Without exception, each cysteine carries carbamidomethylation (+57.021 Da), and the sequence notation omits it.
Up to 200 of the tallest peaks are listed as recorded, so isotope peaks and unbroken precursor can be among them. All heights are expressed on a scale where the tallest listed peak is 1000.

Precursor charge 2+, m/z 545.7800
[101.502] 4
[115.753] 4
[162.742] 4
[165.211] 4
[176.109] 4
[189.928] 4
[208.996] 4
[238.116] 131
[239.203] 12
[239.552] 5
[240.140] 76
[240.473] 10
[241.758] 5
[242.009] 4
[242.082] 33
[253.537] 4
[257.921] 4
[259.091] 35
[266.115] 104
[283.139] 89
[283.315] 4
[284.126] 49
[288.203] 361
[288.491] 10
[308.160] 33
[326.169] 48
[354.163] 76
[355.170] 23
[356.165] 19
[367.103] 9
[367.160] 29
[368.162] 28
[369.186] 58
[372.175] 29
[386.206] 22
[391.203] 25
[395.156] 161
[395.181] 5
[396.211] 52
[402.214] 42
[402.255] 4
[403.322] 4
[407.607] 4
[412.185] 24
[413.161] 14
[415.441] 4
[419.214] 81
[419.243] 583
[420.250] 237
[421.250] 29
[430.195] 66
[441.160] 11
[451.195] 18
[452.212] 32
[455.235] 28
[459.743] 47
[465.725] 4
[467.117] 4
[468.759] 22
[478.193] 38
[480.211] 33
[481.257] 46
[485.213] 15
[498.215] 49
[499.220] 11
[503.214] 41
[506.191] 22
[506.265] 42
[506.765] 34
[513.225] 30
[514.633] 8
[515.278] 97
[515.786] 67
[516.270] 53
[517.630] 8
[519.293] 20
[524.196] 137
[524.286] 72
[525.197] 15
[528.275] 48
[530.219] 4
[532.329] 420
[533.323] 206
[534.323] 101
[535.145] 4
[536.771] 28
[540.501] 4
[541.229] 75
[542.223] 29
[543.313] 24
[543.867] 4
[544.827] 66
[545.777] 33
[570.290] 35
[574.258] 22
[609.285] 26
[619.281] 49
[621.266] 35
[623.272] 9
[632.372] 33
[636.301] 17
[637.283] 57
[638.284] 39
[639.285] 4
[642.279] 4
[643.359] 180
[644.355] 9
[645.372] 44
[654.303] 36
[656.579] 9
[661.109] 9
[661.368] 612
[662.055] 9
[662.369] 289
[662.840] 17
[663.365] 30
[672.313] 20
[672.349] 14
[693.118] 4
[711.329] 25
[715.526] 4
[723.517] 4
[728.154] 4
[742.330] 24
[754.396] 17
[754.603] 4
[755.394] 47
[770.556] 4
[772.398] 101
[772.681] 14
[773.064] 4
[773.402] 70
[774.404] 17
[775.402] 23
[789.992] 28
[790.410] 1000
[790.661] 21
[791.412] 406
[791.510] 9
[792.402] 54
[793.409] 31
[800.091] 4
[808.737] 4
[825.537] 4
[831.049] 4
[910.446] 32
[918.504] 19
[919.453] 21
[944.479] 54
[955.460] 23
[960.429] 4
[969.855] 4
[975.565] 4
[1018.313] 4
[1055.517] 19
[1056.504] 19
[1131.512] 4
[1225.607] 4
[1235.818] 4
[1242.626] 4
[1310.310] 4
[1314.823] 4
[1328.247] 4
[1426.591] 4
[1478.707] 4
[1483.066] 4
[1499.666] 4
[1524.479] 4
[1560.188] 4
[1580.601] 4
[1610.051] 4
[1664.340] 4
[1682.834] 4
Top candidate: EK[+43.0058]EELMLR [high]
Mods: carbamylation on K2 | Formula: C45H79N13O16S | Intensity explained: 60% | Bond coverage: 6 of 7 | Protein: Ezrin (EZR, P31976) | Residues: 343-350 | Neutral mass: 1089.545 Da
What each peak is:
- 259.09: int. EE
- 283.14: b2-H2O+
- 284.13: b2-NH3+
- 288.20: y2+
- 354.16: int. EEL-H2O
- 355.17: int. EEL-H2O isotope
- 372.18: int. EEL
- 402.21: y3-NH3+
- 412.19: b3-H2O+
- 413.16: b3-NH3+
- 419.24: y3+
- 420.25: y3+ isotope
- 421.25: y3+ 2nd isotope
- 430.20: b3+
- 481.26: y7++
- 503.21: int. EELM
- 532.33: y4+
- 536.77: precursor-H2O++
- 541.23: b4-H2O+
- 545.78: precursor++
- 643.36: y5-H2O+
- 654.30: b5-H2O+
- 661.37: y5+
- 662.37: y5+ isotope
- 672.31: b5+
- 772.40: y6-H2O+
- 773.40: y6-H2O+ isotope
- 774.40: y6-H2O+ 2nd isotope
- 790.41: y6+
- 791.41: y6+ isotope
- 944.48: y7-NH3+

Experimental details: The proteins were cleaved with trypsin. Acquired on maXis.